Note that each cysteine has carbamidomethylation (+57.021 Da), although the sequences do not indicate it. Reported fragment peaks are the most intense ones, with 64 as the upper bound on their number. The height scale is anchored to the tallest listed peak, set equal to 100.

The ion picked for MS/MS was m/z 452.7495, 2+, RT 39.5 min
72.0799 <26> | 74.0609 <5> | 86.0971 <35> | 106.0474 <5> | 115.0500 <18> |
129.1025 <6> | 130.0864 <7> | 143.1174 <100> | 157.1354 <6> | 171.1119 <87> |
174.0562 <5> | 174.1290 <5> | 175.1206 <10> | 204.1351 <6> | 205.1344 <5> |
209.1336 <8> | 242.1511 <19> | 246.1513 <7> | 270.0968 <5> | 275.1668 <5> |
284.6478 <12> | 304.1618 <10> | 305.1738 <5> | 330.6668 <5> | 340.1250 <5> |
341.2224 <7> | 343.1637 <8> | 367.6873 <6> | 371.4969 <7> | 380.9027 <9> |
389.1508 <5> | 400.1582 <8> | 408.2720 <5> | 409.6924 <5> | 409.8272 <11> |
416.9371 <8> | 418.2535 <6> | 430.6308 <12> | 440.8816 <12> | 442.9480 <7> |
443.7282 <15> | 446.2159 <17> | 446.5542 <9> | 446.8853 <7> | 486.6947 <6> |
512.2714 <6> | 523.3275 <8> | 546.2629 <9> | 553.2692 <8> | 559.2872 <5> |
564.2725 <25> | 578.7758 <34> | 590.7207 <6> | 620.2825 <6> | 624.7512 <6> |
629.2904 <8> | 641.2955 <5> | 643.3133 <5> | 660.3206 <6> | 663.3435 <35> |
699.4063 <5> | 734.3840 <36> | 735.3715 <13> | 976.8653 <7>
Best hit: GLAVCSIGK
Match confidence: very likely
Chemical formula: C38H69N11O12S; Error: -0.4 ppm; Explained intensity: 49%
Annotated peaks: immonium V (72.0799), immonium L/I (86.0971), y1-18 (129.1025), y1-17 (130.0864), a2 (143.1174), b2 (171.1119), y2 (204.1351), b3 (242.1511), b4 (341.2224), y5-18 (546.2629), y5 (564.2725), y6 (663.3435), y7 (734.3840)

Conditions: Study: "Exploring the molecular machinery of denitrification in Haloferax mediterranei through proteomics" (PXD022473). The sample analysed here came from Haloferax mediterranei ATCC 33500. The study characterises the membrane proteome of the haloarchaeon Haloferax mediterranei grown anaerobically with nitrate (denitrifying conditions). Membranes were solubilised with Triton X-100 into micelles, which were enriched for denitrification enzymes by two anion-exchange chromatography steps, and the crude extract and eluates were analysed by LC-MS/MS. The sample: strain: R-4 (ATCC 33500); material: membrane fraction (detergent micelles); genotype: wild type; treatment: anaerobic with 50 mM nitrate (denitrifying); time: 6 days anaerobic incubation; medium: 20% salt water with 0.5% yeast extract; extract: Triton X-100 solubilised membrane proteins; method: reversed-phase peptide LC, positive ESI QTOF, Auto MS/MS. For digestion, trypsin was used. Fragmentation = CID.